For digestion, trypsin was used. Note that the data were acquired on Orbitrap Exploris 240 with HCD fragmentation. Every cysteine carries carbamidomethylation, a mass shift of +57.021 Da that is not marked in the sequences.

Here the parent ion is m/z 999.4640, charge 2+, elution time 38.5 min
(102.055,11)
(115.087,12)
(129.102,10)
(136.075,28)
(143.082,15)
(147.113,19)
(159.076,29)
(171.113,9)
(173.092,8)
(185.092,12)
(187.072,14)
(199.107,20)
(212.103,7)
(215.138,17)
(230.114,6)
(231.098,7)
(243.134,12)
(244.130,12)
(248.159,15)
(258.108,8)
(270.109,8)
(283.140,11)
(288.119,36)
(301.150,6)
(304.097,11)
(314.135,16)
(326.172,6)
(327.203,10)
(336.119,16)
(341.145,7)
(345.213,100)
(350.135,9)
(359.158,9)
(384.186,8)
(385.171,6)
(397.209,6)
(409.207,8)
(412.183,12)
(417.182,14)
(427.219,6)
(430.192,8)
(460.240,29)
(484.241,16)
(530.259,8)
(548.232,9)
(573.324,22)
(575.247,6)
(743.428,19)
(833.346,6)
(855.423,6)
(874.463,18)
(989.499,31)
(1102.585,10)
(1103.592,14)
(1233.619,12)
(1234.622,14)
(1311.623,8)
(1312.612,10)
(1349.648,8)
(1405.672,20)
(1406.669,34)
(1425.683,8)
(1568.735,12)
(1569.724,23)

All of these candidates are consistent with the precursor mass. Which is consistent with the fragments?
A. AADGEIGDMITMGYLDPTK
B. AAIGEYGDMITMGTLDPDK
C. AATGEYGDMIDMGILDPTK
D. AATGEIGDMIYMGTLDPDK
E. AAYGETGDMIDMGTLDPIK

C; AATGEYGDMIDMGILDPTK.

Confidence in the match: 99%
Interpreted peaks: y1 = 147.113; y2 = 248.159; y3 = 345.213; y4 = 460.240; y5 = 573.324; y7 = 743.428; y8 = 874.463; y9 = 989.499; y10 = 1102.585; y11 = 1233.619; y13 = 1405.672; y14 = 1568.735; b2 = 143.082; b3 = 244.130; b4 = 301.150; b5 = 430.192; y1-18 = 129.102; y3-18 = 327.203; b4-18 = 283.140; b5-18 = 412.183; b6-18 = 575.247; a2 = 115.087; int(TG) = 159.076; int(GI) = 171.113; int(AT) = 173.092; int(GE) = 187.072; int(PT) = 199.107; int(ATG-18) = 212.103; int(ATG) = 230.114; int(TGE-18) = 270.109; int(TGE) = 288.119; int(GDM) = 304.097; int(DPT) = 314.135; int(LDP) = 326.172; int(YGD) = 336.119; int(GEY) = 350.135; int(ATGE) = 359.158; int(GDMI) = 417.182; int(LDPT) = 427.219; imm E = 102.055; imm Y = 136.075; y11 isotope = 1234.622; y13 isotope = 1406.669